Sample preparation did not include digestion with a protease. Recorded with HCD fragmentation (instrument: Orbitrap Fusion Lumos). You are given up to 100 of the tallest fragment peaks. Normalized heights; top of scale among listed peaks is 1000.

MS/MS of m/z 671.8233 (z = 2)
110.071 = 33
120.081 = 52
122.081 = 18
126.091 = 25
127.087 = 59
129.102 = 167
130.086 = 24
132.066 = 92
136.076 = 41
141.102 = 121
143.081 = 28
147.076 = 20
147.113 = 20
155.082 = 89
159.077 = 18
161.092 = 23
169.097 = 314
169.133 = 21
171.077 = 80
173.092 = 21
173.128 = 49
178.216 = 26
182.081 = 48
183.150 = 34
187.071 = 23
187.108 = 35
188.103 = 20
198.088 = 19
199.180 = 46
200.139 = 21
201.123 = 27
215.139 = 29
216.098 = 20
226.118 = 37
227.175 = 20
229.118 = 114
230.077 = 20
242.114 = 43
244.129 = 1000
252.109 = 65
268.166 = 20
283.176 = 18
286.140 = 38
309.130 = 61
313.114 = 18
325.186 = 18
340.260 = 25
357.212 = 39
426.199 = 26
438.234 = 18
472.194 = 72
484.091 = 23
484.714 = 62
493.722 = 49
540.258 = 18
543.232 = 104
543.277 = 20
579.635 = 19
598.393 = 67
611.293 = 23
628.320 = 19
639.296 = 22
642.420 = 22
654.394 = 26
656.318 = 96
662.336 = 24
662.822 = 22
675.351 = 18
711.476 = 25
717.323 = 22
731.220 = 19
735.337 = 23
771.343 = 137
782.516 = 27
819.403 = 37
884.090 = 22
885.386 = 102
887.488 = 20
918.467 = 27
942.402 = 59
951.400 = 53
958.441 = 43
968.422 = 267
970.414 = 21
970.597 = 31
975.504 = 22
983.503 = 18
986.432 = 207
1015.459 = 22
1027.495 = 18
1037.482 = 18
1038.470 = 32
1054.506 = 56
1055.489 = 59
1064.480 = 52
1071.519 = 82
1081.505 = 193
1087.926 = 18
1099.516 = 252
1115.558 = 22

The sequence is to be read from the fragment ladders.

The precursor's neutral mass is 1341.632 Da, given m/z 671.8233 and charge 2+.

The y series goes from the C-terminus, and its starting value is water plus a proton (19.018):
y? 147.076: +128.058 = a mass that would fit Q, or A + G
y? 244.129: +97.053 = P
y? 357.212: +113.083 = L/I
MH+ minus the last y ion: 985.43 = unidentified residues

b series from the N-terminal end, starting value H+ (1.007):
b2 252.109: +251.102 = a mass that would fit H + N
b3 309.130: +57.021 = G
b4 472.194: +163.064 = Y
b5 543.232: +71.038 = A
b6 656.318: +113.086 = L/I
b7 771.343: +115.025 = D
b8 885.386: +114.043 = N
b9 986.432: +101.046 = T
b10 1099.516: +113.084 = L/I
The whole peptide (MH+ - H2O) lies 225.11 above the last b ion, matching a mass that would fit P + Q

From these steps alone: <gap 251.102>GYALDNTLP<gap 128.058>. L = Leu or Ile.

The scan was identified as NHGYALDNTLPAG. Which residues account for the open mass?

251.102: NH, 251.102 by calculation
128.058: AG, 128.059 by calculation
Its calculated mass is 1341.631 Da, and the precursor gives 1341.632.

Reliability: 99%
Labelled peaks:
110.071	imm(H)
136.076	imm(Y)
141.102	int PA-CO
147.076	y(2)
169.097	int PA
188.103	int NT-CO
198.088	int NT-H2O
201.123	int LD-CO
215.139	int TL
216.098	int NT
226.118	y(3)-H2O
229.118	int LD
230.077	int DN
244.129	y(3)
252.109	b(2)
309.130	b(3)
357.212	y(4)
472.194	b(4)
484.714	b(9)-H2O++
493.722	b(9)++
543.232	b(5)
628.320	a(6)
656.318	b(6)
662.822	precursor-H2O++
771.343	b(7)
885.386	b(8)
958.441	a(9)
968.422	b(9)-H2O
986.432	b(9)
1071.519	a(10)
1081.505	b(10)-H2O
1099.516	b(10)